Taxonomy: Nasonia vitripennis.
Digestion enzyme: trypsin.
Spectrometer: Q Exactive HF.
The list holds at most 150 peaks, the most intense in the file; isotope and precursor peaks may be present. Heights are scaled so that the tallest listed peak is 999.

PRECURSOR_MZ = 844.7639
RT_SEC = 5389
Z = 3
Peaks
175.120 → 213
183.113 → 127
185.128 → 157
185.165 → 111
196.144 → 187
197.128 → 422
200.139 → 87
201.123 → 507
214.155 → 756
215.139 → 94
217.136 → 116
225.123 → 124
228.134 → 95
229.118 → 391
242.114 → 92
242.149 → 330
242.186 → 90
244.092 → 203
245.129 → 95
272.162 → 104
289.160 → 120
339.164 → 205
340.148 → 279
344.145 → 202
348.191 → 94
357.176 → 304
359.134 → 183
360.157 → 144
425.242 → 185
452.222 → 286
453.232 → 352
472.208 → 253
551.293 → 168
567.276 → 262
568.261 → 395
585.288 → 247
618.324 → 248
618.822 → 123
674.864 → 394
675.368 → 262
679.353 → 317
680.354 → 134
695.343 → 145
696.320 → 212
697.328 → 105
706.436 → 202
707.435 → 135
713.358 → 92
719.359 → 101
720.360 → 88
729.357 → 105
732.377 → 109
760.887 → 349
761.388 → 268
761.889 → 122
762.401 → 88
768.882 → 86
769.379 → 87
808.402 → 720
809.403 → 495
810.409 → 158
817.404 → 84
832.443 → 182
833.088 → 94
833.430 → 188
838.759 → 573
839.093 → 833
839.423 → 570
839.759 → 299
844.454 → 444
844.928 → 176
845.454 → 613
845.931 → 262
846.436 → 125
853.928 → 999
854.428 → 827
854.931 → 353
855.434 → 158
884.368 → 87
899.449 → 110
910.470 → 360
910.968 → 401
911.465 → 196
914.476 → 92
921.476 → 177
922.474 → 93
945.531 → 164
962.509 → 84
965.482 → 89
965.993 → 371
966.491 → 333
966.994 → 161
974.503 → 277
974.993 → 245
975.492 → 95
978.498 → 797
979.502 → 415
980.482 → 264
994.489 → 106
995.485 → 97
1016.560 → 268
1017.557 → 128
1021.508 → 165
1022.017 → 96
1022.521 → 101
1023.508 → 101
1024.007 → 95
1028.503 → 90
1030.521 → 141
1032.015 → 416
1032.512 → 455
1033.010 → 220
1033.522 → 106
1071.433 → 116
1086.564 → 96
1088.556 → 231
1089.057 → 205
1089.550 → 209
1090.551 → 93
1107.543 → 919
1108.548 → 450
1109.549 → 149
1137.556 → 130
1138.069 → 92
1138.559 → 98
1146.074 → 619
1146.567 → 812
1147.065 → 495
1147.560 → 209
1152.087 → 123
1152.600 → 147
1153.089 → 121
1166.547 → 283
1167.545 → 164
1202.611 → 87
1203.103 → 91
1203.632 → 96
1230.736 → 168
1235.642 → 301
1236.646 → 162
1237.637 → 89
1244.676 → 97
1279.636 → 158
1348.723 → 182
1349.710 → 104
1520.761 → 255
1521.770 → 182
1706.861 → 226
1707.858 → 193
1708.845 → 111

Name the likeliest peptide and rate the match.
QIDLDQIWGDLKEGIEQVYNR, very high

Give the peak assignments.
853.928 = y14++ | 1107.543 = y9 | 839.093 = precursor-H2O+++ iso1 | 854.428 = y14++ iso1 | 1146.567 = y19++ iso1 | 978.498 = y8 | 214.155 = a2 | 808.402 = y6 | 1146.074 = y19++ | 838.759 = precursor-H2O+++ | 839.423 = precursor-H2O+++ iso2 | 201.123 = internal ID-CO | 1147.065 = y19++ iso2 | 809.403 = y6 iso1 | 1032.512 = y17++ iso1 | 1108.548 = y9 iso1 | 1032.015 = y17++ | 979.502 = y8 iso1 | 910.968 = y15++ iso1 | 568.261 = b5-NH3 | 674.864 = y11++ | 229.118 = internal ID | 965.993 = y16-NH3++ | 910.470 = y15++ | 854.931 = y14++ iso2 | 453.232 = b4-NH3 | 760.887 = y13++ | 966.491 = y16-NH3++ iso1 | 242.149 = b2 | 679.353 = y5 | 357.176 = b3 | 1235.642 = y10 | 839.759 = precursor-H2O+++ iso3 | 452.222 = y3 | 1166.547 = b10-H2O | 340.148 = b3-NH3 | 974.503 = y16++ | 761.388 = y13++ iso1 | 567.276 = b5-H2O | 675.368 = y11++ iso1 | 1520.761 = y13 | 618.324 = y10++ | 585.288 = b5 | 1088.556 = y18++ | 1706.861 = y14 | 1033.010 = y17++ iso2 | 175.120 = y1 | 696.320 = b6-NH3 | 1089.550 = y18++ iso2 | 1147.560 = y19++ iso3 | 1089.057 = y18++ iso1 | 339.164 = b3-H2O | 244.092 = internal DQ | 344.145 = internal DLD | 911.465 = y15++ iso2 | 1707.858 = y14 iso1 | 359.134 = internal WGD | 1348.723 = y11 | 1521.770 = y13 iso1 | 921.476 = y7 | 551.293 = y4 | 1167.545 = b10-H2O iso1 | 1236.646 = y10 iso1 | 966.994 = y16-NH3++ iso2 | 855.434 = y14++ iso3 | 1279.636 = b11-H2O | 810.409 = y6 iso2 | 1109.549 = y9 iso2 | 695.343 = b6-H2O | 680.354 = y5 iso1 | 1137.556 = y19-NH3++ | 225.123 = b2-NH3 | 618.822 = y10++ iso1 | 761.889 = y13++ iso2 | 289.160 = y2 | 732.377 = y12++ | 994.489 = b8-H2O | 697.328 = b6-NH3 iso1 | 1023.508 = y17-NH3++ | 995.485 = b8-H2O iso1 | 228.134 = internal QV | 1024.007 = y17-NH3++ iso1 | 922.474 = y7 iso1 | 1203.103 = y20++ iso1 | 242.186 = internal LK | 965.482 = y16-H2O++ | 1202.611 = y20++ | 200.139 = internal QV-CO | 769.379 = b13-H2O++ iso1 | 768.882 = b13-H2O++

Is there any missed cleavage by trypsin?
Missed cleavages: 1; C-terminal to K12.

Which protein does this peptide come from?
Cullin-1 (A0A7M7Q219), residues 19 to 39 (shared; other genes: 1).

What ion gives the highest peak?
m/z 853.928 corresponds to y14++, i.e. the last 14 residues (WGDLKEGIEQVYNR), charge 2+.

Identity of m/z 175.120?
m/z 175.120 represents y1, namely the last residue (R), charge 1+.